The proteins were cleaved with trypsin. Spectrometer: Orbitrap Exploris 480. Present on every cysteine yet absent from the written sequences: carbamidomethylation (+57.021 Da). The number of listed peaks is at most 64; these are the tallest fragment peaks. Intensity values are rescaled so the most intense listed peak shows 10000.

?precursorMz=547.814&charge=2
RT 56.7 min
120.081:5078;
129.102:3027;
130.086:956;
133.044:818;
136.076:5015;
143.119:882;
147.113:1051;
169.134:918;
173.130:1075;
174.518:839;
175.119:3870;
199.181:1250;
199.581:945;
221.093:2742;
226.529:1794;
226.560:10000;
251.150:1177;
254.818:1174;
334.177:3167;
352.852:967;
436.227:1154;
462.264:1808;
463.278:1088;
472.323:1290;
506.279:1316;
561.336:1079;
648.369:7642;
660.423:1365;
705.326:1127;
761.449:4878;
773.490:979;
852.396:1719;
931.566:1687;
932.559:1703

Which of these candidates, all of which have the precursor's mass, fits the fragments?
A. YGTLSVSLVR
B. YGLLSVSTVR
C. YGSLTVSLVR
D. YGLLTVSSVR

B, YGLLSVSTVR.

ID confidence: confident
Interpreted peaks:
136.076 imm Y
175.119 y1
221.093 b2
334.177 b3
462.264 y4
561.336 y5
648.369 y6
761.449 y7
931.566 y9